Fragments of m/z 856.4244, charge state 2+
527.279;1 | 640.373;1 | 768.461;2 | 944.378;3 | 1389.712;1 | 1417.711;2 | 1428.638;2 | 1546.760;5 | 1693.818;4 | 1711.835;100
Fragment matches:
944.378 → y8+
1428.638 → y12+
527.279 → b5+
640.373 → b6+
768.461 → b7+
1417.711 → b13+
1546.760 → b14+
1389.712 → a13+
1711.835 → parent+
Peptide: LGIQDLKPDNADHEF
Confidence in the match: 90%
Mods: none
Chemical formula: C75H114N20O26
Theoretical neutral mass: 1710.8213 Da
Error: +7.6 ppm
Cleavages seen: 6 of 14
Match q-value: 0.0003
Precursor neutral mass: 1710.834 Da

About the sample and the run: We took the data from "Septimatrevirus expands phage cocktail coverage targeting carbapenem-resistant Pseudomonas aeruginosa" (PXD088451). The peptides result from digestion with trypsin. Instrument: timsTOF HT.